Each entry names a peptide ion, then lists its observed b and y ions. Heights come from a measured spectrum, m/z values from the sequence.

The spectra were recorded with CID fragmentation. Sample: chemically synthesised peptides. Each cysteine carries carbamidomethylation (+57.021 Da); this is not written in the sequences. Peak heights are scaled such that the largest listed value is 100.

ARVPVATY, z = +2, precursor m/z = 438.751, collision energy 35
m/z=182.081 y=51.0 ion=y1
m/z=228.146 y=2.0 ion=b2
m/z=283.129 y=39.0 ion=y2
m/z=327.214 y=6.0 ion=b3
m/z=348.214 y=38.0 ion=b7(2+)
m/z=354.166 y=9.0 ion=y3
m/z=403.232 y=2.0 ion=y7(2+)
m/z=523.335 y=17.0 ion=b5
m/z=550.287 y=6.0 ion=y5
m/z=594.372 y=48.0 ion=b6
m/z=649.356 y=3.0 ion=y6
m/z=695.420 y=100.0 ion=b7

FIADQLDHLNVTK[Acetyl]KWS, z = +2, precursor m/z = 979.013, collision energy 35
m/z=292.129 y=2.0 ion=y2
m/z=420.224 y=17.0 ion=y3
m/z=509.290 y=4.0 ion=y8(2+)
m/z=527.272 y=5.0 ion=b9(2+)
m/z=584.293 y=3.0 ion=b10(2+)
m/z=590.330 y=7.0 ion=y4
m/z=633.828 y=1.0 ion=b11(2+)
m/z=635.333 y=4.0 ion=y10(2+)
m/z=684.351 y=4.0 ion=b12(2+)
m/z=688.366 y=4.0 ion=b6
m/z=691.377 y=44.0 ion=y5
m/z=691.875 y=4.0 ion=y11(2+)
m/z=755.904 y=9.0 ion=y12(2+)
m/z=769.404 y=11.0 ion=b13(2+)
m/z=790.446 y=7.0 ion=y6
m/z=803.393 y=6.0 ion=b7
m/z=813.418 y=18.0 ion=y13(2+)
m/z=833.452 y=14.0 ion=b14(2+)
m/z=848.936 y=14.0 ion=y14(2+)
m/z=904.489 y=27.0 ion=y7
m/z=905.478 y=20.0 ion=y15(2+)
m/z=926.491 y=84.0 ion=b15(2+)
m/z=940.452 y=14.0 ion=b8
m/z=1017.573 y=8.0 ion=y8
m/z=1053.536 y=16.0 ion=b9
m/z=1154.632 y=13.0 ion=y9
m/z=1167.579 y=19.0 ion=b10
m/z=1266.648 y=100.0 ion=b11
m/z=1269.659 y=11.0 ion=y10
m/z=1367.695 y=12.0 ion=b12
m/z=1510.801 y=9.0 ion=y12
m/z=1537.801 y=35.0 ion=b13
m/z=1625.828 y=3.0 ion=y13
m/z=1665.896 y=9.0 ion=b14
m/z=1696.865 y=4.0 ion=y14

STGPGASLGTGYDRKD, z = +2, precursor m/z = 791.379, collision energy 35
m/z=343.161 y=1.0 ion=b4
m/z=400.183 y=4.0 ion=b5
m/z=418.241 y=35.0 ion=y3
m/z=456.215 y=7.0 ion=y8(2+)
m/z=471.220 y=3.0 ion=b6
m/z=512.757 y=5.0 ion=y9(2+)
m/z=533.268 y=9.0 ion=y4
m/z=556.273 y=12.0 ion=y10(2+)
m/z=558.252 y=15.0 ion=b7
m/z=591.791 y=4.0 ion=y11(2+)
m/z=620.302 y=14.0 ion=y12(2+)
m/z=660.813 y=6.0 ion=b14(2+)
m/z=668.828 y=97.0 ion=y13(2+)
m/z=671.336 y=5.0 ion=b8
m/z=696.331 y=4.0 ion=y5
m/z=697.339 y=100.0 ion=y14(2+)
m/z=724.860 y=30.0 ion=b15(2+)
m/z=728.357 y=11.0 ion=b9
m/z=747.863 y=18.0 ion=y15(2+)
m/z=753.353 y=14.0 ion=y6
m/z=829.405 y=2.0 ion=b10
m/z=854.400 y=11.0 ion=y7
m/z=911.422 y=50.0 ion=y8
m/z=1024.506 y=22.0 ion=y9
m/z=1049.490 y=2.0 ion=b12
m/z=1111.538 y=37.0 ion=y10
m/z=1164.517 y=16.0 ion=b13
m/z=1182.575 y=10.0 ion=y11
m/z=1239.596 y=3.0 ion=y12
m/z=1320.618 y=5.0 ion=b14
m/z=1336.649 y=2.0 ion=y13
m/z=1393.671 y=3.0 ion=y14
m/z=1448.713 y=2.0 ion=b15

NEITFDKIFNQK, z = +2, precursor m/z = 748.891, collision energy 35
m/z=244.093 y=1.0 ion=b2
m/z=275.171 y=9.0 ion=y2
m/z=357.177 y=3.0 ion=b3
m/z=389.214 y=57.0 ion=y3
m/z=424.711 y=1.0 ion=b7(2+)
m/z=446.748 y=7.0 ion=y7(2+)
m/z=458.225 y=3.0 ion=b4
m/z=520.282 y=4.0 ion=y8(2+)
m/z=536.283 y=100.0 ion=y4
m/z=570.806 y=7.0 ion=y9(2+)
m/z=605.293 y=3.0 ion=b5
m/z=611.809 y=2.0 ion=b10(2+)
m/z=649.367 y=59.0 ion=y5
m/z=675.838 y=8.0 ion=b11(2+)
m/z=691.869 y=64.0 ion=y11(2+)
m/z=720.320 y=28.0 ion=b6
m/z=777.462 y=1.0 ion=y6
m/z=848.415 y=16.0 ion=b7
m/z=892.489 y=19.0 ion=y7
m/z=961.499 y=28.0 ion=b8
m/z=1039.557 y=2.0 ion=y8
m/z=1108.567 y=34.0 ion=b9
m/z=1140.605 y=1.0 ion=y9
m/z=1222.610 y=10.0 ion=b10
m/z=1253.689 y=1.0 ion=y10
m/z=1350.669 y=11.0 ion=b11

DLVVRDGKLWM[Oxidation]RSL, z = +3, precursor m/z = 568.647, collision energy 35
m/z=229.118 y=17.8 ion=b2
m/z=328.187 y=8.9 ion=b3
m/z=354.679 y=6.7 ion=y5(2+)
m/z=375.235 y=4.4 ion=y3
m/z=411.221 y=8.9 ion=y6(2+)
m/z=427.255 y=2.2 ion=b4
m/z=475.268 y=2.2 ion=y7(2+)
m/z=498.795 y=40.0 ion=b9(2+)
m/z=503.779 y=91.1 ion=y8(2+)
m/z=522.270 y=20.0 ion=y4
m/z=583.356 y=6.7 ion=b5
m/z=591.835 y=6.7 ion=b10(2+)
m/z=639.343 y=8.9 ion=y10(2+)
m/z=688.877 y=53.3 ion=y11(2+)
m/z=698.383 y=64.5 ion=b6
m/z=708.350 y=51.1 ion=y5
m/z=738.411 y=100.0 ion=y12(2+)
m/z=755.405 y=4.4 ion=b7
m/z=821.434 y=22.2 ion=y6
m/z=883.500 y=24.4 ion=b8
m/z=996.584 y=2.2 ion=b9

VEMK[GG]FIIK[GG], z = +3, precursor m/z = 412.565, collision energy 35
m/z=187.624 y=8.0 ion=y2(2+)
m/z=229.118 y=15.0 ion=b2
m/z=244.166 y=7.0 ion=y3(2+)
m/z=261.156 y=46.0 ion=y1
m/z=301.652 y=4.0 ion=b4(2+)
m/z=317.700 y=4.0 ion=y4(2+)
m/z=360.159 y=6.0 ion=b3
m/z=374.240 y=100.0 ion=y2
m/z=375.186 y=31.0 ion=b5(2+)
m/z=431.728 y=57.0 ion=b6(2+)
m/z=438.769 y=3.0 ion=y5(2+)
m/z=487.324 y=9.0 ion=y3
m/z=488.270 y=19.0 ion=b7(2+)
m/z=504.289 y=31.0 ion=y6(2+)
m/z=568.810 y=3.0 ion=y7(2+)
m/z=602.297 y=5.0 ion=b4
m/z=634.392 y=4.0 ion=y4
m/z=749.365 y=10.0 ion=b5
m/z=862.449 y=10.0 ion=b6

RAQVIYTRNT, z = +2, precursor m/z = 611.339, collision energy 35
m/z=228.146 y=2.4 ion=b2
m/z=234.108 y=1.2 ion=y2
m/z=327.664 y=2.4 ion=y5(2+)
m/z=356.204 y=34.5 ion=b3
m/z=390.210 y=2.4 ion=y3
m/z=433.740 y=3.6 ion=y7(2+)
m/z=455.272 y=7.1 ion=b4
m/z=491.257 y=7.1 ion=y4
m/z=494.788 y=71.4 ion=b8(2+)
m/z=497.769 y=8.3 ion=y8(2+)
m/z=533.288 y=4.8 ion=y9(2+)
m/z=551.809 y=100.0 ion=b9(2+)
m/z=568.357 y=39.3 ion=b5
m/z=654.321 y=7.1 ion=y5
m/z=731.420 y=22.6 ion=b6
m/z=767.405 y=7.1 ion=y6
m/z=832.468 y=17.9 ion=b7
m/z=866.473 y=6.0 ion=y7
m/z=988.569 y=3.6 ion=b8
m/z=994.532 y=6.0 ion=y8
m/z=1065.569 y=15.5 ion=y9
m/z=1102.612 y=3.6 ion=b9

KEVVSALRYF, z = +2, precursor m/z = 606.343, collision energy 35
m/z=258.145 y=11.0 ion=b2
m/z=329.150 y=7.0 ion=y2
m/z=357.213 y=16.0 ion=b3
m/z=428.240 y=5.0 ion=y7(2+)
m/z=442.272 y=13.0 ion=b8(2+)
m/z=456.282 y=18.0 ion=b4
m/z=485.251 y=13.0 ion=y3
m/z=523.803 y=18.0 ion=b9(2+)
m/z=543.314 y=6.0 ion=b5
m/z=598.335 y=26.0 ion=y4
m/z=614.351 y=3.0 ion=b6
m/z=669.372 y=26.0 ion=y5
m/z=727.435 y=6.0 ion=b7
m/z=756.404 y=100.0 ion=y6
m/z=855.472 y=70.0 ion=y7
m/z=883.536 y=8.0 ion=b8
m/z=954.541 y=74.0 ion=y8
m/z=1046.599 y=2.0 ion=b9
m/z=1083.583 y=68.0 ion=y9